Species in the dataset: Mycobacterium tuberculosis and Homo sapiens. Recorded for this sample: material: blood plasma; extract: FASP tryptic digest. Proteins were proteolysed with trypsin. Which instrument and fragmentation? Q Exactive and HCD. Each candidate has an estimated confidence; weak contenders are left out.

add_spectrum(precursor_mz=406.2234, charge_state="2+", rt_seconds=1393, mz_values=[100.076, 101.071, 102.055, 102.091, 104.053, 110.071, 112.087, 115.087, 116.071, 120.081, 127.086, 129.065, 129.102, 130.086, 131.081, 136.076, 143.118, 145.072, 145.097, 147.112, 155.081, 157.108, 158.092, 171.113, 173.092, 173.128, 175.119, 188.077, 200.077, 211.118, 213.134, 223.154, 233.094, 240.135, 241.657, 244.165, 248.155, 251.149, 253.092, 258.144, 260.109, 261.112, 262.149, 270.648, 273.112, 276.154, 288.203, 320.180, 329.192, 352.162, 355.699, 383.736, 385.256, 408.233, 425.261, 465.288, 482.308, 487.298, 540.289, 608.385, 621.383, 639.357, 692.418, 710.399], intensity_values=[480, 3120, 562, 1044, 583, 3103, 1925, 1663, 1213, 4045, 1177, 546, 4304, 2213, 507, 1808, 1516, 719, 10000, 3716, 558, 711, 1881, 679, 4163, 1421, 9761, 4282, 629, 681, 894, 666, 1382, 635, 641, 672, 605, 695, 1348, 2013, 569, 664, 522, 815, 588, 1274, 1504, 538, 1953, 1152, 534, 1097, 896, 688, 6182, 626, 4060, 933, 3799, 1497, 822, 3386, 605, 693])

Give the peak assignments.
imm(H) at 110.071 | imm(R-17) at 112.087 | internal AV-28 at 143.118 | a2 at 145.097 | b2-18 at 155.081 | y1-18 at 157.108 | y1-17 at 158.092 | internal AV at 171.113 | b2 at 173.092 | y1 at 175.119 | internal HI-28 at 223.154 | a3 at 244.165 | internal HI at 251.149 | internal DH at 253.092 | y4^2 at 270.648 | y2 at 288.203 | y5^2 at 320.180 | internal VDH at 352.162 | y6^2 at 355.699 | y3-17 at 408.233 | y3 at 425.261 | y4 at 540.289 | y5 at 639.357 | y6 at 710.399

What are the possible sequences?
TAVDHIR (confident)

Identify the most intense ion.
At m/z 145.097 the ion is a2, which denotes the first 2 residues (TA), charge 1+, minus CO.

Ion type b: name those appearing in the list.
b2.

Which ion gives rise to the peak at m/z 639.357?
The peak at m/z 639.357 belongs to y5, i.e. the last 5 residues (VDHIR), charge 1+.